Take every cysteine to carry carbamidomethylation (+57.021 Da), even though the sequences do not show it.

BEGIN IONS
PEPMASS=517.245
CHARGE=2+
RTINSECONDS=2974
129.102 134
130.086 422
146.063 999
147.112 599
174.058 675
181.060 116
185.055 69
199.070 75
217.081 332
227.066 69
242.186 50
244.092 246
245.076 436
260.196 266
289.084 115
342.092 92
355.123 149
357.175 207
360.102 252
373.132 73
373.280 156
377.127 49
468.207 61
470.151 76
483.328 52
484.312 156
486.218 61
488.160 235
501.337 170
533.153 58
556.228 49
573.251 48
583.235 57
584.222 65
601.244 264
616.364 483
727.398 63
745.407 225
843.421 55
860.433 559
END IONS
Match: (ac)-MDEDQLIK
Assignment confidence: 99%
Runners-up: none close
PTMs: acetylation on the N-terminus; Monoisotopic mass: 1032.4798 Da; Explained intensity: 88%; From protein: Intraflagellar transport-associated protein (IFTAP, Q86VG3); Protein positions: 11-18; Taxon: Homo sapiens; Measured neutral mass: 1032.475 Da; Order taken from the database: none
Fragment annotation: {"129.102": "y(1)-H2O", "130.086": "y(1)-NH3", "146.063": "a(1)", "147.112": "y(1)", "174.058": "b(1)", "217.081": "internal-DE-CO", "227.066": "internal-DE-H2O", "242.186": "y(2)-H2O", "244.092": "internal-DQ", "245.076": "internal-DE", "260.196": "y(2)", "289.084": "b(2)", "342.092": "internal-DED-H2O", "355.123": "internal-EDQ-H2O", "357.175": "internal-DQL", "360.102": "internal-DED", "373.132": "internal-EDQ", "373.280": "y(3)", "483.328": "y(4)-H2O", "484.312": "y(4)-NH3", "486.218": "internal-EDQL", "488.160": "internal-DEDQ", "501.337": "y(4)", "533.153": "b(4)", "616.364": "y(5)", "727.398": "y(6)-H2O", "745.407": "y(6)", "860.433": "y(7)"}

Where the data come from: Source species: Homo sapiens. Acquired with HCD fragmentation.